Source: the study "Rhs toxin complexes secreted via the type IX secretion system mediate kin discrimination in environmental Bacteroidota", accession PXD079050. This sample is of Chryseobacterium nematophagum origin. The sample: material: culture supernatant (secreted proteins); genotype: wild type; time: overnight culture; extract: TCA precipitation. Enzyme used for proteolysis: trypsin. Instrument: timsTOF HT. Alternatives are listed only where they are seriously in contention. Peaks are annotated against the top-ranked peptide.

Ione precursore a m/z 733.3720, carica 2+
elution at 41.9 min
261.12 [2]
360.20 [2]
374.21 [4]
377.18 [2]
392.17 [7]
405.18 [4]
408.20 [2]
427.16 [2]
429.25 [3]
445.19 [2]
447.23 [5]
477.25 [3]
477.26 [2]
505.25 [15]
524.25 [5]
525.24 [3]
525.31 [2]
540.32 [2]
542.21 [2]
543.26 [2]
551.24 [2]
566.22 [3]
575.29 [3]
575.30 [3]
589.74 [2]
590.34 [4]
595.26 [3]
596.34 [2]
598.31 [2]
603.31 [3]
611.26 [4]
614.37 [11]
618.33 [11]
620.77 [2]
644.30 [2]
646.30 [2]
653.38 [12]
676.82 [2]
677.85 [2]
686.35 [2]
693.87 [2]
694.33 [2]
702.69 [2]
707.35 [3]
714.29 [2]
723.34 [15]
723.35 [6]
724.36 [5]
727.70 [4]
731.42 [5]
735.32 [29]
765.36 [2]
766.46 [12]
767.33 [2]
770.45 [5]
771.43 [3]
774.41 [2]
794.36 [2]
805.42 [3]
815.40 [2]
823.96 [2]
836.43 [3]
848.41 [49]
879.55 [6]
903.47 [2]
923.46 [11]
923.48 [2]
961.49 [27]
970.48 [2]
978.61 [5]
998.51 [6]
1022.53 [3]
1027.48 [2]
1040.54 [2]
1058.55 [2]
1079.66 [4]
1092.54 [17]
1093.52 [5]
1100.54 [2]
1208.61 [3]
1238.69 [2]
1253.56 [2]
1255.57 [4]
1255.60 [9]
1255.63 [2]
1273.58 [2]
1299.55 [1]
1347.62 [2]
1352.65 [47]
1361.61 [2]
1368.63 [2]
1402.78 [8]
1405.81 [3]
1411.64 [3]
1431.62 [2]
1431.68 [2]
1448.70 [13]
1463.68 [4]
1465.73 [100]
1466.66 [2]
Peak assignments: 360.20 is y4 | 447.23 is y5 +S | 575.29 is y6 +Q | 735.32 is y7 +C[Carbamidomethyl] | 848.41 is y8 +I | 961.49 is y9 +I | 1092.54 is y10 +M | 1255.60 is y11 +Y | 1352.65 is y12 +P | 374.21 is b3 +LPY | 505.25 is b4 +M | 618.33 is b5 +I | 731.42 is b6 +I | 590.34 is a5 | 724.36 is prec-H2O²⁺ | 1465.73 is prec
Best hit: LPYMIIC[Carbamidomethyl]QSGGAR (firm)
Modified residues: carbamidomethylation on C7; Monoisotopic mass: 1464.7217 Da; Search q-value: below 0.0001; Protein: Acetyl-coenzyme A carboxylase carboxyl transferase subunit beta (accD, A0A3M7LE86); Observed mass: 1464.729 Da